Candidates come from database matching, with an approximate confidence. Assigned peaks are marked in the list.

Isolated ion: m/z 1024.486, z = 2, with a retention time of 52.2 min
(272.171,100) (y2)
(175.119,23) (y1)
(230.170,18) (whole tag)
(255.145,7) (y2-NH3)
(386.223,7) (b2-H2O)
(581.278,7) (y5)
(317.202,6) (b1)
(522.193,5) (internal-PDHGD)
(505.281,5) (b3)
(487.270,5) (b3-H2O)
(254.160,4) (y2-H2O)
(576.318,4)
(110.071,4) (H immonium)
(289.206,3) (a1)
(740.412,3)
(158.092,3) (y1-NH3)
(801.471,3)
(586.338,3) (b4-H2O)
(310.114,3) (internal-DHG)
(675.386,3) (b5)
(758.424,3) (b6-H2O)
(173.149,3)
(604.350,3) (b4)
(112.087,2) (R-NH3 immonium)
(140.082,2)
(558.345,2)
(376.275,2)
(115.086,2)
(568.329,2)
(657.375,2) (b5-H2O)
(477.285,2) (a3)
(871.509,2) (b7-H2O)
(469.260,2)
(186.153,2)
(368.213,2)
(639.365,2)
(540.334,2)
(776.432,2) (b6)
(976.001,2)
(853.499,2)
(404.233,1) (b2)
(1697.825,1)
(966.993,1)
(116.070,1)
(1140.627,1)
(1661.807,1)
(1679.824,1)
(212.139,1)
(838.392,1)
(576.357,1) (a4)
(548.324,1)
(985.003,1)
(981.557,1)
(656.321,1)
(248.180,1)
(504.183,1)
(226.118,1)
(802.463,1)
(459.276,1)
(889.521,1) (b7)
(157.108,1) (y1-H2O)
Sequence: [+229.1629]-SSTVATLQGT[+79.9663]PDHGDPR
Match probability: 0.98
Runners-up: none
Mods: a TMT 6/10/11-plex tag on the N-terminus and phosphorylation on T10
Calculated monoisotopic mass: 2046.9575 Da
Intensity explained: 80%
Bond coverage: 10 of 16
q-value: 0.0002
Organism: Homo sapiens
Neutral mass: 2046.957 Da

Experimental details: Sample organism: Homo sapiens. Conditions of this sample: strain: HuCCT1; material: biliary tract cancer cells; extract: IMAC phosphopeptide enrichment. Enzyme used for proteolysis: trypsin. Which instrument? Q Exactive.